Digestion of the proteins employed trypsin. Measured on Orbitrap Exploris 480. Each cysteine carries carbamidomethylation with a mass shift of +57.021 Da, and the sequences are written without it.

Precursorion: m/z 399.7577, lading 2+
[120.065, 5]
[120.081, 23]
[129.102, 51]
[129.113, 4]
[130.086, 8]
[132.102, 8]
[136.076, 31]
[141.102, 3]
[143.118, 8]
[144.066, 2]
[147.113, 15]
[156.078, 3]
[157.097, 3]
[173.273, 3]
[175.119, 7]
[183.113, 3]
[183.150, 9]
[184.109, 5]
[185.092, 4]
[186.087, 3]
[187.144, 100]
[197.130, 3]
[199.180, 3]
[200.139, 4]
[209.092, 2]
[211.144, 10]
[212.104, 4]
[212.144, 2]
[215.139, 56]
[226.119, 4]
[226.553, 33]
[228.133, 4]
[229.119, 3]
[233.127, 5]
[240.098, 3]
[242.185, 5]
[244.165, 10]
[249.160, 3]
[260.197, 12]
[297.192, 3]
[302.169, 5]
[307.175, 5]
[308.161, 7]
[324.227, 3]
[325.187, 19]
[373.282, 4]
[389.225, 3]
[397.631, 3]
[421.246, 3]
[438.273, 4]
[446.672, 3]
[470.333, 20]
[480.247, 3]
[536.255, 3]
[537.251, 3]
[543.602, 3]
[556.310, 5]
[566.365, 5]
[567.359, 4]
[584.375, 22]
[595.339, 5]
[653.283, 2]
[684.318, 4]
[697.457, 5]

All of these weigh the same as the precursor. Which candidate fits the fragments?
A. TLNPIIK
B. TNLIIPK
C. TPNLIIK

Candidate A. Per candidate, the matched b and y ions number 7 for A, 4 for B and 4 for C.

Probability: 99%
Peak identities:
187.144: a2
215.139: b2
129.102: y1-H2O
584.375: y5
470.333: y4
325.187: int(LNP)
147.113: y1
260.197: y2
211.144: int(PI)
183.150: int(PI-CO)
130.086: y1-NH3
242.185: y2-H2O
697.457: y6
184.109: int(NP-CO)
212.104: int(NP)
438.273: int(LNPI)
373.282: y3
200.139: int(LN-CO)
228.133: int(LN)
197.130: b2-H2O
324.227: int(PII)